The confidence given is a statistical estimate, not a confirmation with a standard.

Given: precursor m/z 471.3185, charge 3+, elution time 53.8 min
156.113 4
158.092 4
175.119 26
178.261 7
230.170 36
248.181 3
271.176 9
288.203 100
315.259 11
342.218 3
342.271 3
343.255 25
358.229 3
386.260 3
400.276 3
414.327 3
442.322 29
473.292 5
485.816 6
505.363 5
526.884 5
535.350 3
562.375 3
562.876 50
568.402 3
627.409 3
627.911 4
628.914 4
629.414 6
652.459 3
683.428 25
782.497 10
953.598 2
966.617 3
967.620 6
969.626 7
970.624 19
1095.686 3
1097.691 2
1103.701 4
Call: [+229.1629]-IVPIK[+229.1629]DIR
Assignment confidence: confident, 99%
Modified residues: a TMT 6/10/11-plex tag on the N-terminus and a TMT 6/10/11-plex tag on K5 | Formula: C60[13C]8H120N14[15N]2O15 | Precursor error: +0.6 ppm | Matched intensity: 80% | Backbone bonds with an ion: 6 of 7
Marked peaks: y1-17 = 158.09 | y1 = 175.12 | whole tag = 230.17 | y2-17 = 271.18 | y2 = 288.20 | a1 = 315.26 | b1 = 343.26 | a2 = 414.33 | b2 = 442.32 | int K[+229.1629]D = 473.29 | y6^2+ = 485.82 | b5^2+ = 505.36 | y7^2+ = 535.35 | b6^2+ = 562.88 | int PIK[+229.1629] = 568.40 | b4 = 652.46 | int PIK[+229.1629]D = 683.43 | y6-17 = 953.60 | y6 = 970.62

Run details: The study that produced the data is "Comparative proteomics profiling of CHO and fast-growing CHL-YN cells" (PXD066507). Sample organism: Cricetulus griseus. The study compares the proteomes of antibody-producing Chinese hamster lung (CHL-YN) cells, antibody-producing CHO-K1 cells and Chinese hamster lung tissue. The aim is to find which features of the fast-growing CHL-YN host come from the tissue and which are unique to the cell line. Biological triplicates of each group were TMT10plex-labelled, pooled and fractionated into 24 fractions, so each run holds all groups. Recorded for this sample: tmt channels: CHO-K1-IgG cells, CHL-YN-IgG cells, lung tissue (triplicates); fraction: 23. Peptides were generated by digestion with trypsin. The spectra come from Orbitrap Fusion Lumos, and fragmentation was by HCD.